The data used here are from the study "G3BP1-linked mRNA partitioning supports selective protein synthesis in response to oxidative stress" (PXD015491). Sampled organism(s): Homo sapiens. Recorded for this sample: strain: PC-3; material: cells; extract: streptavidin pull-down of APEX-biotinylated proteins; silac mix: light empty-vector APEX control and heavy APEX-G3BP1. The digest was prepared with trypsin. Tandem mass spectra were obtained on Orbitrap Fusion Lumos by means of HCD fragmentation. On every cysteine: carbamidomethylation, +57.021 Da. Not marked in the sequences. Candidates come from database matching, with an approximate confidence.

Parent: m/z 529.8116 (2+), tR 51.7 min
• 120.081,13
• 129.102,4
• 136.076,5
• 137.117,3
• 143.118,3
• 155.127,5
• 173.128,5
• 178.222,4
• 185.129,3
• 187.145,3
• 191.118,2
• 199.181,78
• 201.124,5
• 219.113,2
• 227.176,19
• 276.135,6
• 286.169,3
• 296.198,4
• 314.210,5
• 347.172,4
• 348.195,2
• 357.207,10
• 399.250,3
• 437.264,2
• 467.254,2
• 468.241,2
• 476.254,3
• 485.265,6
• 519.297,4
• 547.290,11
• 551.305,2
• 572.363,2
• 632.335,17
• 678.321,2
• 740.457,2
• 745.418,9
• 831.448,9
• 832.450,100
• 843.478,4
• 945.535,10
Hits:
1. LISLFQAMK[+8.0142] - 99%
Modifications: a heavy SILAC label on K9 | Molecular formula: C43[13C]6H83N9[15N]2O12S | Monoisotopic mass: 1057.6085 Da | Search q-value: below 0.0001 | Source protein: Plectin (PLEC, Q15149) | Position in protein: 4159-4167 | Taxon: Homo sapiens | Measured neutral mass: 1057.609 Da | Residues the ladder does not order: none
Fragment assignments:
832.45 y7
199.18 a2
227.18 b2
632.34 y5
120.08 Imm-F
357.21 y3
945.54 y8
745.42 y6
276.14 FQ internal
485.27 y4
173.13 IS-28 internal
201.12 IS internal
155.13 y1
314.21 b3
296.20 b3-18
347.17 FQA internal
137.12 y1-18
476.25 SLFQ internal
286.17 y2
468.24 y4-17
348.20 SLF internal
467.25 y4-18